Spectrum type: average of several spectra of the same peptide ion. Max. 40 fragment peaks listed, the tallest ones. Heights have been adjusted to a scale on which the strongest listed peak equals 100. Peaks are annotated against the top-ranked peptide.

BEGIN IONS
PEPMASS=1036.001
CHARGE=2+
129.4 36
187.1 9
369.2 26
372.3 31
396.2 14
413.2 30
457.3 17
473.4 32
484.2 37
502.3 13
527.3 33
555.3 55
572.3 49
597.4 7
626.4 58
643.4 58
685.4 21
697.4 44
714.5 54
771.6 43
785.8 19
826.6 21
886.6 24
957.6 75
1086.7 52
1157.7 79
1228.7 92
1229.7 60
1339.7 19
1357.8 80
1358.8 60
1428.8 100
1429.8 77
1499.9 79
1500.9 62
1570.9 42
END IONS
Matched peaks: y3 = 372.3; y4 = 473.4; y7 = 714.5; y8 = 771.6; y10 = 957.6; y11 = 1086.7; y12 = 1157.7; y13 = 1228.7; y14 = 1357.8; y15 = 1428.8; y16 = 1499.9; y17 = 1570.9; y17++ = 785.8; b2 = 187.1; b6 = 572.3; b4-NH3 = 413.2; b5-NH3 = 484.2; b6-NH3 = 555.3; b7-NH3 = 626.4; b8-NH3 = 697.4; b9-NH3 = 826.6; y6 or b7 = 643.4; b15-H2O or y14-H2O = 1339.7; y13 M+1 = 1229.7; y14 M+1 = 1358.8; y15 M+1 = 1429.8; y16 M+1 = 1500.9
Plausible peptides:
1. ADNEAAAAEAAEGEGAVATKPK	confident
PTMs: none | Calculated mass: 2069.9865 Da | Matched intensity: 88% | Residues whose order the peaks leave open: A1-D2, N3-A5, G13-E14, A16-A18, K20-K22

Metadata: Sample from Zea mays. Fragmentation: HCD. MS2 resolution: low (0.5 m/z tolerance).